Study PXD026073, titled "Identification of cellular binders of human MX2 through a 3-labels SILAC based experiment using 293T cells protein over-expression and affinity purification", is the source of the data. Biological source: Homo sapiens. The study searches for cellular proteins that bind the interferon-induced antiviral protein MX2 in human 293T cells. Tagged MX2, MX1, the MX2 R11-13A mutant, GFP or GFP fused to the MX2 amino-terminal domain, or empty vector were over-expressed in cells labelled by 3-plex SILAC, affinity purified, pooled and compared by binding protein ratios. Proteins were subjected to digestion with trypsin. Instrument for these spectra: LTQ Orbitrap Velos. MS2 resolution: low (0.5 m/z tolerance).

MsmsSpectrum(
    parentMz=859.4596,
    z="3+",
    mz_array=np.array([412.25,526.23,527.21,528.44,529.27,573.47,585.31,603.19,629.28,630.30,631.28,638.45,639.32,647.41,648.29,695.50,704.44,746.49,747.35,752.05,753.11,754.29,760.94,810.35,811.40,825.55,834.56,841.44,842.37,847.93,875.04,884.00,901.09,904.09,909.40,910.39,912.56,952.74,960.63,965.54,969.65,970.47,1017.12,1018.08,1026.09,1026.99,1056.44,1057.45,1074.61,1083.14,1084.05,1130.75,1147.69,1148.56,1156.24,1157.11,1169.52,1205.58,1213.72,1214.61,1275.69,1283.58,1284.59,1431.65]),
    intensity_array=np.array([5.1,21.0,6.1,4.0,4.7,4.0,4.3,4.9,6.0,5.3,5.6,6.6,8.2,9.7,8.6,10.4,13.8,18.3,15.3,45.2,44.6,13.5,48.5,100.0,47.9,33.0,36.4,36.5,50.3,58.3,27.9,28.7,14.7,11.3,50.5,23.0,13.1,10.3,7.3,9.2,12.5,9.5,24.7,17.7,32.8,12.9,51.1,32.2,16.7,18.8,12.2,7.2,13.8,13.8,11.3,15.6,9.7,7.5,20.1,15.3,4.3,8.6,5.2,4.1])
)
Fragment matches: 412.25: y3, 526.23: y4, 527.21: y4 isotope, 585.31: y10++, 629.28: b6-H2O, 638.45: b12-H2O++, 639.32: y5, 647.41: b12++ or b6, 695.50: b13-H2O++, 704.44: b13++, 760.94: b14++, 810.35: y7, 811.40: y7 isotope, 825.55: b15-H2O++, 834.56: b15++, 875.04: b16-H2O++, 884.00: b16++, 901.09: y16++, 909.40: y8, 910.39: y8 isotope, 912.56: b17++, 960.63: b18-H2O++, 965.54: y17++, 969.65: b18++, 1017.12: b19-H2O++, 1026.09: b19++, 1056.44: y9, 1057.45: y9 isotope, 1083.14: b20++, 1147.69: b21-H2O++, 1169.52: y10, 1213.72: b22++, 1283.58: y11, 1284.59: y11 isotope
Peptide matches:
* QK[+4.0251]VEGTEPTTAFNLFVGNLNFNK[+4.0251] (99%)
Modifications: a SILAC label on K2 and a SILAC label on K23
Elemental formula: C116H170[2H]8N30O36
Mass error: +1.8 ppm
Cleavages seen: 12 of 22
Residues whose order the peaks leave open: Q1-T6, P8-F12, F21-N22